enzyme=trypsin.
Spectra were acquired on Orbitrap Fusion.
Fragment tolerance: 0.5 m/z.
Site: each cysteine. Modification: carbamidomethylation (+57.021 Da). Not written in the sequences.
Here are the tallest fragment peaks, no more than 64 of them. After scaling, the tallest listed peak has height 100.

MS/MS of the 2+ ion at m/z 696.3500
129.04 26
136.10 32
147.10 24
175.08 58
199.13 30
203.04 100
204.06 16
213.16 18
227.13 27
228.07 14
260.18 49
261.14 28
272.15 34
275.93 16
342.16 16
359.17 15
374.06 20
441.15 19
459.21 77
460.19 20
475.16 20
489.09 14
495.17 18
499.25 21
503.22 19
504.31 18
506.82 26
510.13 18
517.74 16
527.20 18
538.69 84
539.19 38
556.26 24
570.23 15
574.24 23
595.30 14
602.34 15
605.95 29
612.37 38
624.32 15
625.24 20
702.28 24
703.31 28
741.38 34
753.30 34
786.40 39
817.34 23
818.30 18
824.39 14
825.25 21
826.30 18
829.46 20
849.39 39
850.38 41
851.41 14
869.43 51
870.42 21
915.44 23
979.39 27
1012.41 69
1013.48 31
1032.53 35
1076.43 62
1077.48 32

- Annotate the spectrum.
  147.10 y1, 260.18 y2, 503.22 y4, 602.34 y5, 703.31 y6, 850.38 y7, 979.39 y8, 1076.43 y9, 538.69 y9++, 595.30 y10++, 203.04 b2, 129.04 y1-H2O, 175.08 a2, 851.41 y7 iso1, 1077.48 y9 iso1

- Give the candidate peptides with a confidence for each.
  {"MAIPEM[Oxidation]TVQDLK": "99%"}

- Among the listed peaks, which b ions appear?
  b2.